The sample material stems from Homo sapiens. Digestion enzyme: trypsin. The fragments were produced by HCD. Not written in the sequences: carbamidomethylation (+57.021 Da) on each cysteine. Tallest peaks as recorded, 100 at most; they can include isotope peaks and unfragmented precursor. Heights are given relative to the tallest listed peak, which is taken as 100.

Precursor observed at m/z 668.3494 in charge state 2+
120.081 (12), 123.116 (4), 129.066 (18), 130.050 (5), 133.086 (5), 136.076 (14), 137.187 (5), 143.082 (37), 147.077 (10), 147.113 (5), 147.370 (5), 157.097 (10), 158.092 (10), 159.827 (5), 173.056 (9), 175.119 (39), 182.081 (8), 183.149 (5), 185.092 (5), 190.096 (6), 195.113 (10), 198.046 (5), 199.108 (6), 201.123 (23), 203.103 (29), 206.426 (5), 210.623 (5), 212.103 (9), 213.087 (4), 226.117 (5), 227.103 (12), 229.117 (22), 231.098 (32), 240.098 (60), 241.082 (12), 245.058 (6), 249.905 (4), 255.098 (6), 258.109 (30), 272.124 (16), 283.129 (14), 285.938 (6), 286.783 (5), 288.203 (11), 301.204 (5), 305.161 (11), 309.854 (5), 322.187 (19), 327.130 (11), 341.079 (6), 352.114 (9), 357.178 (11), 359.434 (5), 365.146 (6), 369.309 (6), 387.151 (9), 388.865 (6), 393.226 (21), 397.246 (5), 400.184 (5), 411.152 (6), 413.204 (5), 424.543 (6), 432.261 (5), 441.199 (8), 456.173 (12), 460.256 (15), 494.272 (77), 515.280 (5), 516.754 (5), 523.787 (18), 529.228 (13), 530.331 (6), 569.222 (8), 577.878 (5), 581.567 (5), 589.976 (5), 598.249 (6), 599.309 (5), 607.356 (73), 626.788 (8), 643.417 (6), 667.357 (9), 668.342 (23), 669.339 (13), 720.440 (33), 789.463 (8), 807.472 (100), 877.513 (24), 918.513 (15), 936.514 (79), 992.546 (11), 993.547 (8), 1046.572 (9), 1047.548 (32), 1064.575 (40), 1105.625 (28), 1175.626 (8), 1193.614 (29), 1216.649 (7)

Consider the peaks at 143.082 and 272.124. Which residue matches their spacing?
Observed 129.042, residue mass 129.043, matched to glutamate (E).

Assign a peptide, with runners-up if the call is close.
[Carbamyl]-VEQESLLTAFR
Match confidence: secure, 99%

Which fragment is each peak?
175.119 [y1], 322.187 [y2], 393.226 [y3], 494.272 [y4], 607.356 [y5], 720.440 [y6], 807.472 [y7], 936.514 [y8], 1064.575 [y9], 1193.614 [y10], 143.082 [b1], 272.124 [b2], 400.184 [b3], 529.228 [b4], 158.092 [y1-NH3], 305.161 [y2-NH3], 789.463 [y7-H2O], 1046.572 [y9-H2O], 1047.548 [y9-NH3], 523.787 [y9-H2O++], 598.249 [b5-H2O], 201.123 [int(SL)], 240.098 [int(EQ-H2O)], 258.109 [int(EQ)], 387.151 [int(EQE)], 120.081 [imm F]

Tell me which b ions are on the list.
b1, b2, b3 and b4.